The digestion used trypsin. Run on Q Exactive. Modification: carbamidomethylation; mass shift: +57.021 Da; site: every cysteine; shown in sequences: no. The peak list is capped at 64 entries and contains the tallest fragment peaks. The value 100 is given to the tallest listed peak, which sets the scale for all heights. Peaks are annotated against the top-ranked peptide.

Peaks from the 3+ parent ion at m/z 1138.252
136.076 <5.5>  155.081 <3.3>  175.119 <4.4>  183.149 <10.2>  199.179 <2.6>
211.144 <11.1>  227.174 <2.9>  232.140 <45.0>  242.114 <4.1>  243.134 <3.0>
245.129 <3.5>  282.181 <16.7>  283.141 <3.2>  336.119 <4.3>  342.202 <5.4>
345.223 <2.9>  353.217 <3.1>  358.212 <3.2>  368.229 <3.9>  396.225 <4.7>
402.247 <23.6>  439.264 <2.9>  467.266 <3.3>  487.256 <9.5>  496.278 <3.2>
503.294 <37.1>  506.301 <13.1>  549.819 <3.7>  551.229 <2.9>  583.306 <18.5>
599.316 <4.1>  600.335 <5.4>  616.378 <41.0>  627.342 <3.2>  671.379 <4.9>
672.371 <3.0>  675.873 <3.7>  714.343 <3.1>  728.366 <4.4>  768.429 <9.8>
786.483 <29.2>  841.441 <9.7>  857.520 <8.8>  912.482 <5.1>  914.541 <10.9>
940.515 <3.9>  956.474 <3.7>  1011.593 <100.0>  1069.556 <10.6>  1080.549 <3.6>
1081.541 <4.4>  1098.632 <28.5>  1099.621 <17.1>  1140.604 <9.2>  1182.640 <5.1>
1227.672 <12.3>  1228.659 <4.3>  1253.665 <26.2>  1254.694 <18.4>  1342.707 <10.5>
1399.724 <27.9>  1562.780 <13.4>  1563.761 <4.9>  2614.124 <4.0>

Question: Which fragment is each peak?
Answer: y1 +R 175.12, y2 +G 232.14, y3 +I 345.22, y4 +G 402.25, y5 +T 503.29, y6 +I 616.38, y8 +GI 786.48, y9 +A 857.52, y10 +G 914.54, y11 +P 1011.59, y11(2+) 506.30, y12 +S 1098.63, y12(2+) 549.82, y13 +E 1227.67, y14 +D 1342.71, y15 +G 1399.72, y16 +Y 1562.78, y23(2+) 1080.55, b2 +LL 227.17, b3 +D 342.20, b5 +PG 496.28, b6 +S 583.31, b9 +PFL 940.52, b10 +E 1069.56, b11 +L 1182.64, b12 +A 1253.67, a2 199.18, internal PG 155.08, internal PL-CO 183.15, internal PL 211.14, internal PGS 242.11, internal LE 243.13, internal PF 245.13, internal LAP 282.18, internal PGAG 283.14, internal YGD 336.12, internal APLA 353.22, internal PFL 358.21, internal PGAGI 396.23, internal PLAAGG 467.27, internal PFLE 487.26, internal PGSPFL 599.32, internal PFLEL 600.34, internal PFLELA 671.38, imm. Y 136.08, internal PFLELA iso1 672.37, y12 iso1 1099.62, y13 iso1 1228.66, y16 iso1 1563.76

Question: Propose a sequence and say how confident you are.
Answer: {"LLDPGSPFLELAPLAAGGMYGDESPGAGIITGIGR": "firm"}